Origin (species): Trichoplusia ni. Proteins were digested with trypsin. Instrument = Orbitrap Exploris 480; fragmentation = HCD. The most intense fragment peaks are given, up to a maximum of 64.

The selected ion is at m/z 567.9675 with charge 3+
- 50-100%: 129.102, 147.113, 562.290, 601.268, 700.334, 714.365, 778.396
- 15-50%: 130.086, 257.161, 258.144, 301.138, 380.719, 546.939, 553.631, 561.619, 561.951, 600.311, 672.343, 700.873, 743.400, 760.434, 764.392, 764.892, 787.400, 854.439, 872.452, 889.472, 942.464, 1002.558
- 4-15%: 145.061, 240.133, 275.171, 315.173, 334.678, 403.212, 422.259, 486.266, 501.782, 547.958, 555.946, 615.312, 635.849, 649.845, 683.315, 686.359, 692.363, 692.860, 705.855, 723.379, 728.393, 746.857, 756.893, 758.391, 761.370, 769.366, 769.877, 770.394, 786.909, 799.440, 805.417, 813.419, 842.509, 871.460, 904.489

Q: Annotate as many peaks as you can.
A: y1 = 147.113 | y2 = 275.171 | y6 = 760.434 | y6 2+ = 380.719 | y7 = 889.472 | y8 = 1002.558 | y8 2+ = 501.782 | b1 = 145.061 | b5 = 601.268 | b5 2+ = 301.138 | b6 = 700.334 | b7 = 813.419 | b8 = 942.464 | b10 2+ = 600.311 | b11 2+ = 649.845 | b12 2+ = 714.365 | b13 2+ = 778.396 | y1-H2O = 129.102 | y1-NH3 = 130.086 | y2-H2O = 257.161 | y2-NH3 = 258.144 | y6-NH3 = 743.400 | y7-H2O = 871.460 | y7-NH3 = 872.452 | b6-NH3 = 683.315 | b12-NH3 2+ = 705.855 | b13-NH3 2+ = 769.877 | a6 = 672.343 | precursor-NH3 3+ = 562.290 | int ETRV = 486.266

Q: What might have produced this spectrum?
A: [Carbamyl]-TERNGVIETRVEQK
Confidence in the match: 0.85

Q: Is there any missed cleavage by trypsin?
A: The missed-cleavage count is 2, with no cut after R3 and R10.

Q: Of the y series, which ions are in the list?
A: y1, y2, y6, y7 and y8.